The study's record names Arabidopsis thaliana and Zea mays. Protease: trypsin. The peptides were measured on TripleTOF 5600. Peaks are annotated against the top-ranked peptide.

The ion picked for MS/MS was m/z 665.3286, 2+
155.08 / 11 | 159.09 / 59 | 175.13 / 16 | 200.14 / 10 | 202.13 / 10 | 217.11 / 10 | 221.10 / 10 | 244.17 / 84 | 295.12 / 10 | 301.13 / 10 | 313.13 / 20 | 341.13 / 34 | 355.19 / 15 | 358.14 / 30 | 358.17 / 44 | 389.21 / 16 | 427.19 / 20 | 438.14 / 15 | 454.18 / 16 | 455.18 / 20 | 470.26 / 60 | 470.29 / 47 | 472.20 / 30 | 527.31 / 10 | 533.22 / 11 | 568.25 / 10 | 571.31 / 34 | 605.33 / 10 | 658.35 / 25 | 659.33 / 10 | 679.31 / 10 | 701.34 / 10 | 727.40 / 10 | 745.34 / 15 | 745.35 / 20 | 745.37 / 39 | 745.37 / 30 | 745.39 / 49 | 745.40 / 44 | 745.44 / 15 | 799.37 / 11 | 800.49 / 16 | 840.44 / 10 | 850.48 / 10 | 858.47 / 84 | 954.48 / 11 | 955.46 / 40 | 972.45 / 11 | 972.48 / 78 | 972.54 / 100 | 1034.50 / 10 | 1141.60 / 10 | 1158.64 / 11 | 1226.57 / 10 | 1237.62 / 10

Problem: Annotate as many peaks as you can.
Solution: 244.17: y2 +PK, 470.26: y4 +PE, 571.31: y5 +T, 658.35: y6 +S, 745.37: y7 +S, 858.47: y8 +L, 972.48: y9 +N, 358.14: b3 +NGW, 472.20: b4 +N, 355.19: y3-H2O, 840.44: y8-H2O, 954.48: y9-H2O, 955.46: y9-NH3, 341.13: b3-NH3, 454.18: b4-H2O, 455.18: b4-NH3, 568.25: b5-NH3, 389.21: int. LSST, 159.09: immonium W

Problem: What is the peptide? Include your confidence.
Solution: NGWNLSSTPEPK - 99%

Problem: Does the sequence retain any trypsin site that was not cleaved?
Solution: No.

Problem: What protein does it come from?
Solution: Lung seven transmembrane receptor family protein (ZEAMMB73_Zm00001d005817, A0A1D6ER19, Zea mays), residues 541 to 552 (other genes whose proteins hold it: 2).